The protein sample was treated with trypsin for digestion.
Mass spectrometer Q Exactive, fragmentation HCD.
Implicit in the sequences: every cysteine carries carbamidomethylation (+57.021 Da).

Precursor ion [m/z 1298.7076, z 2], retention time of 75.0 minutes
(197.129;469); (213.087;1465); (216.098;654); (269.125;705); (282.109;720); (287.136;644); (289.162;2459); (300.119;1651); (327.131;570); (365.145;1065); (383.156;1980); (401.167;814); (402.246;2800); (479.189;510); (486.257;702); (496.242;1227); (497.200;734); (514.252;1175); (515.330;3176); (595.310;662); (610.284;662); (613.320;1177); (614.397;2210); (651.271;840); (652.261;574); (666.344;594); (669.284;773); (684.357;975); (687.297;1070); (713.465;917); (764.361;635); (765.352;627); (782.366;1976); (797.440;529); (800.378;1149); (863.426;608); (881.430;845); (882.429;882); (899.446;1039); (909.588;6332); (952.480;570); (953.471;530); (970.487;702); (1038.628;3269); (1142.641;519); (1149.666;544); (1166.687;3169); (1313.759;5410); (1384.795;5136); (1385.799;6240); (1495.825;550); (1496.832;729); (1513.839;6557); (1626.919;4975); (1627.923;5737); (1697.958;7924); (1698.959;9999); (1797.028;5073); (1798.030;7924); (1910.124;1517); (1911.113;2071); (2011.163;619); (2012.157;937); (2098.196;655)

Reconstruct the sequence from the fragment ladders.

Neutral mass 2595.401 Da (precursor m/z 1298.7076, 2+).

y fragments, read from the C-terminus, starting with one water and one proton (19.018):
y(n) 289.162: +270.144 = a gap that could be N + R
y(n) 402.246: +113.084 = L/I
y(n) 515.330: +113.084 = L/I
y(n) 614.397: +99.067 = V
y(n) 713.465: +99.068 = V
y(n) 909.588: +196.123 = a gap that could be P + V
y(n) 1038.628: +129.040 = E
y(n) 1166.687: +128.059 = Q
y(n) 1313.759: +147.072 = F
y(n) 1384.795: +71.036 = A
y(n) 1513.839: +129.044 = E
y(n) 1626.919: +113.080 = L/I
y(n) 1697.958: +71.039 = A
y(n) 1797.028: +99.070 = V
y(n) 1910.124: +113.096 = L/I
y(n) 2011.163: +101.039 = T
y(n) 2098.196: +87.033 = S
Delta mass, final y ion to intact peptide (MH+): 498.21 = a gap that this step does not resolve

b series, read from the N-terminus, beginning at a proton (1.007):
b(n) 287.136: +286.129 = a gap that this step does not resolve
b(n) 687.297: +400.161 = a gap that this step does not resolve
b(n) 800.378: +113.081 = L/I
b(n) 899.446: +99.068 = V
b(n) 970.487: +71.041 = A

From b 287.136, y 2098.196 and the neutral mass: 212.08 = a gap that could be D + P

The steps fix [gap 286.129][gap 212.08]STLVALEAFQE[gap 196.123]VVLL[gap 270.144], where a mass stands for residues that they leave open. Mass does not tell L from I, so L stands for either.

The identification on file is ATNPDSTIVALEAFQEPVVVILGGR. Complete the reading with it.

286.129: ATN, 286.128 by calculation
212.08: PD, 212.080 by calculation
196.123: PV, 196.121 by calculation
270.144: GGR, 270.144 by calculation
Peptide mass: 2595.391 Da (calculated).

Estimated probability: 0.99
Peak annotations:
mz,ion
197.129,PV internal
213.087,PD internal
216.098,TN internal
269.125,b3-18
282.109,PDS-18 internal
287.136,b3
289.162,y3
300.119,PDS internal
327.131,NPD internal
401.167,PDST internal
402.246,y4
514.252,PDSTI internal
515.330,y5
613.320,PDSTIV internal
614.397,y6
669.284,b7-18
687.297,b7
713.465,y7
782.366,b8-18
800.378,b8
881.430,b9-18
882.429,b9-17
899.446,b9
909.588,y9
952.480,b10-18
970.487,b10
1038.628,y10
1149.666,y11-17
1166.687,y11
1313.759,y12
1384.795,y13
1385.799,y13 13C
1495.825,y14-18
1496.832,y14-18 13C
1513.839,y14
1626.919,y15
1627.923,y15 13C
1697.958,y16
1698.959,y16 13C
1797.028,y17
1798.030,y17 13C
1910.124,y18
1911.113,y18 13C
2011.163,y19
2012.157,y19 13C
2098.196,y20